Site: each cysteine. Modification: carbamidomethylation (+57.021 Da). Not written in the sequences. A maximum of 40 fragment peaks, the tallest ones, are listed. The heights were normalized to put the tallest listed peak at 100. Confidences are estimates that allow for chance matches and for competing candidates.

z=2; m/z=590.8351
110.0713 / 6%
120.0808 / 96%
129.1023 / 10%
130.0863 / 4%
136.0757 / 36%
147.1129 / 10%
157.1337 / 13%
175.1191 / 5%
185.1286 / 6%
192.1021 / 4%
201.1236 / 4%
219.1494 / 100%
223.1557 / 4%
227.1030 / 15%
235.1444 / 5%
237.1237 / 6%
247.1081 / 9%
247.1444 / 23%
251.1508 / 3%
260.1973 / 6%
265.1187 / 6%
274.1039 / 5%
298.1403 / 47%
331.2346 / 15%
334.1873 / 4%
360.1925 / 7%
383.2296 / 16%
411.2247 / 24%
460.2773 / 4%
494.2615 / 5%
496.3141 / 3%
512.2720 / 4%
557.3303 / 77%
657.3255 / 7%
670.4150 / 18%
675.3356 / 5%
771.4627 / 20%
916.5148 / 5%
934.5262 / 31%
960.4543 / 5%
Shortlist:
  FVYTLPEAIK	0.99
PTMs: none
Elemental formula: C58H89N11O15
Monoisotopic mass: 1179.6540 Da
Precursor mass error: +1.4 ppm
Bond coverage: 8 of 9
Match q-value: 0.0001
Measured neutral mass: 1179.656 Da
Peak assignments: {"147.1129": "y1", "260.1973": "y2", "331.2346": "y3", "460.2773": "y4", "557.3303": "y5", "670.4150": "y6", "771.4627": "y7", "934.5262": "y8", "247.1444": "b2", "129.1023": "y1-H2O", "130.0863": "y1-NH3", "916.5148": "y8-H2O", "219.1494": "a2", "157.1337": "int. AI-CO", "185.1286": "int. AI", "227.1030": "int. PE", "237.1237": "int. YT-CO", "247.1081": "int. YT-H2O", "265.1187": "int. YT", "298.1403": "int. PEA", "411.2247": "int. LPEA", "120.0808": "Imm-F", "136.0757": "Imm-Y"}

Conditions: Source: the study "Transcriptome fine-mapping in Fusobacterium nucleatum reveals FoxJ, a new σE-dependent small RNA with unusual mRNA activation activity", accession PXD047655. The sample comes from Fusobacterium nucleatum subsp. nucleatum ATCC 23726. Sample conditions: strain: ATCC 23726; material: cells; genome: NZ_CP028109.1. The protein sample was treated with trypsin for digestion. Measured on Orbitrap Fusion (HCD).